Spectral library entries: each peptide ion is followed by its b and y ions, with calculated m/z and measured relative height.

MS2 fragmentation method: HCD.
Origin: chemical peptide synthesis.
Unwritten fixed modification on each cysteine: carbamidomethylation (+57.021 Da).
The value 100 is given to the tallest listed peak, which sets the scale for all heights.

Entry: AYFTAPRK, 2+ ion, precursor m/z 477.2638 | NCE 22
147.113 <3> [y(1)] 235.108 <52> [b(2)] 286.679 <2> [y(5)(2+)] 360.214 <97> [y(6)(2+)] 382.176 <15> [b(3)]
400.267 <23> [y(3)] 441.745 <24> [y(7)(2+)] 471.304 <33> [y(4)] 483.224 <7> [b(4)] 554.261 <1> [b(5)]
572.352 <73> [y(5)] 719.420 <100> [y(6)] 882.483 <2> [y(7)]

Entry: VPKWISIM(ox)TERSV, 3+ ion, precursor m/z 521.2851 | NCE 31
325.223 <9> [b(3)] 361.219 <10> [y(3)] 369.676 <17> [y(6)(2+)] 490.262 <25> [y(4)] 591.310 <100> [y(5)]
624.387 <14> [b(5)] 683.363 <19> [y(11)(2+)] 711.419 <24> [b(6)] 722.884 <17> [b(12)(2+)] 731.890 <38> [y(12)(2+)]
738.345 <74> [y(6)] 824.503 <12> [b(7)] 851.429 <12> [y(7)] 938.461 <20> [y(8)] 1051.545 <13> [y(9)]
1237.625 <13> [y(10)]

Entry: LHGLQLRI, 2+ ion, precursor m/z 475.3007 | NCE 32
132.102 <1> [y(1)] 251.150 <40> [b(2)] 288.203 <2> [y(2)] 308.172 <6> [b(3)] 401.287 <1> [y(3)]
409.753 <3> [b(7)(2+)] 418.759 <84> [y(7)(2+)] 529.346 <7> [y(4)] 549.314 <1> [b(5)] 642.430 <9> [y(5)]
699.451 <100> [y(6)] 836.510 <4> [y(7)]

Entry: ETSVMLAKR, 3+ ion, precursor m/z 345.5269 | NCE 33
175.119 <54> [y(1)] 187.629 <2> [y(3)(2+)] 244.171 <6> [y(4)(2+)] 303.214 <12> [y(2)] 309.691 <24> [y(5)(2+)]
359.226 <5> [y(6)(2+)] 374.251 <66> [y(3)] 402.742 <7> [y(7)(2+)] 487.335 <77> [y(4)] 618.376 <100> [y(5)]
717.444 <8> [y(6)] 804.476 <2> [y(7)]

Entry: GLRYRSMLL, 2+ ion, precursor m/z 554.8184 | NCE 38
132.102 <95> [y(1)] 171.113 <37> [b(2)] 245.186 <53> [y(2)] 310.183 <16> [y(5)(2+)] 323.693 <53> [b(5)(2+)]
327.214 <32> [b(3)] 367.209 <32> [b(6)(2+)] 432.729 <32> [b(7)(2+)] 469.766 <11> [y(7)(2+)] 489.271 <16> [b(8)(2+)]
526.308 <11> [y(8)(2+)] 619.360 <32> [y(5)] 782.423 <100> [y(6)]

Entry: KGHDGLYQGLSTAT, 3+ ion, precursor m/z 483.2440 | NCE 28
120.066 <100> [y(1)] 186.124 <1> [b(2)] 191.103 <15> [y(2)] 219.608 <1> [b(4)(2+)] 248.119 <2> [b(5)(2+)]
304.661 <12> [b(6)(2+)] 323.183 <6> [b(3)] 386.193 <28> [b(7)(2+)] 438.210 <5> [b(4)] 450.222 <28> [b(8)(2+)]
478.733 <77> [b(9)(2+)] 495.231 <6> [b(5)] 535.275 <65> [b(10)(2+)] 578.791 <19> [b(11)(2+)] 608.315 <32> [b(6)]
629.315 <9> [b(12)(2+)] 664.833 <8> [b(13)(2+)] 771.378 <21> [b(7)] 899.437 <9> [b(8)] 956.458 <16> [b(9)]
1069.542 <8> [b(10)]

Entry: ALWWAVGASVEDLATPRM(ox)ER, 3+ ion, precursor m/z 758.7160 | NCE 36
175.119 <59> [y(1)] 185.128 <38> [b(2)] 304.162 <9> [y(2)] 371.208 <38> [b(3)] 495.263 <44> [y(8)(2+)]
552.777 <16> [y(9)(2+)] 557.287 <9> [b(4)] 617.298 <12> [y(10)(2+)] 628.324 <12> [b(5)] 710.348 <16> [y(12)(2+)]
745.867 <19> [y(13)(2+)] 774.378 <100> [y(14)(2+)] 784.414 <12> [b(7)] 805.398 <9> [y(6)] 823.912 <47> [y(15)(2+)]
859.431 <84> [y(16)(2+)] 912.476 <6> [b(17)(2+)] 952.470 <38> [y(17)(2+)] 989.520 <6> [y(8)] 1045.510 <9> [y(18)(2+)]

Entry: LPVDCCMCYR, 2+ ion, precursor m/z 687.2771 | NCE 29
175.119 <6> [y(1)] 211.144 <22> [b(2)] 310.213 <5> [b(3)] 338.182 <3> [y(2)] 425.239 <6> [b(4)]
475.161 <2> [y(6)(2+)] 498.213 <8> [y(3)] 582.209 <2> [y(8)(2+)] 629.253 <6> [y(4)] 630.735 <100> [y(9)(2+)]
789.284 <10> [y(5)] 949.315 <22> [y(6)] 1064.342 <60> [y(7)] 1163.410 <35> [y(8)] 1260.463 <9> [y(9)]

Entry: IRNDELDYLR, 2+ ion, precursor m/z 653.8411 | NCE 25
175.119 <29> [y(1)] 451.266 <86> [y(3)] 499.262 <29> [b(4)] 628.305 <14> [b(5)] 808.420 <43> [y(6)]
856.416 <100> [b(7)] 1019.479 <14> [b(8)] 1037.490 <14> [y(8)] 1132.563 <14> [b(9)]

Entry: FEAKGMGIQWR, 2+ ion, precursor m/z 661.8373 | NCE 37
175.119 <11> [y(1)] 277.118 <28> [b(2)] 348.155 <4> [b(3)] 361.198 <5> [y(2)] 488.263 <13> [y(8)(2+)]
489.257 <6> [y(3)] 523.782 <4> [y(9)(2+)] 533.272 <3> [b(5)] 588.303 <2> [y(10)(2+)] 602.341 <4> [y(4)]
659.362 <23> [y(5)] 790.403 <17> [y(6)] 847.424 <100> [y(7)] 975.519 <18> [y(8)] 1046.556 <22> [y(9)]
1175.599 <3> [y(10)]

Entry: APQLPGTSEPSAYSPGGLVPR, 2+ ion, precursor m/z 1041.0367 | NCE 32
169.097 <7> [b(2)] 175.119 <4> [y(1)] 272.172 <13> [y(2)] 297.156 <42> [b(3)] 371.240 <4> [y(3)]
410.240 <40> [b(4)] 507.293 <3> [b(5)] 541.346 <2> [y(5)] 564.314 <2> [b(6)] 598.367 <1> [y(6)]
600.822 <2> [y(12)(2+)] 665.362 <3> [b(7)] 695.420 <18> [y(7)] 752.394 <1> [b(8)] 782.452 <14> [y(8)]
836.420 <35> [y(17)(2+)] 881.436 <5> [b(9)] 892.963 <9> [y(18)(2+)] 945.515 <8> [y(9)] 1005.518 <3> [y(20)(2+)]
1016.552 <4> [y(10)] 1103.584 <4> [y(11)] 1200.637 <68> [y(12)] 1299.622 <1> [b(13)] 1329.680 <10> [y(13)]
1416.712 <13> [y(14)] 1517.759 <4> [y(15)] 1574.781 <11> [y(16)] 1671.834 <100> [y(17)] 1784.918 <5> [y(18)]
1912.976 <1> [y(19)]

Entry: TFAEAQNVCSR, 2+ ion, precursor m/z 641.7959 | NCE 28
175.119 <4> [y(1)] 249.123 <65> [b(2)] 262.151 <10> [y(2)] 320.160 <31> [b(3)] 382.179 <2> [y(6)(2+)]
417.698 <5> [y(7)(2+)] 422.182 <32> [y(3)] 449.203 <14> [b(4)] 482.219 <2> [y(8)(2+)] 517.738 <14> [y(9)(2+)]
520.240 <6> [b(5)] 521.250 <14> [y(4)] 591.272 <6> [y(10)(2+)] 635.293 <40> [y(5)] 648.299 <3> [b(6)]
762.342 <2> [b(7)] 763.352 <45> [y(6)] 834.389 <72> [y(7)] 861.410 <4> [b(8)] 963.431 <53> [y(8)]
1034.468 <100> [y(9)] 1181.537 <2> [y(10)]

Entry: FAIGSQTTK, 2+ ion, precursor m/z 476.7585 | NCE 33
147.113 <7> [y(1)] 219.113 <54> [b(2)] 248.160 <13> [y(2)] 349.208 <24> [y(3)] 367.706 <3> [y(7)(2+)]
477.267 <6> [y(4)] 564.299 <16> [y(5)] 604.309 <4> [b(6)] 621.320 <100> [y(6)] 734.404 <60> [y(7)]
805.441 <24> [y(8)]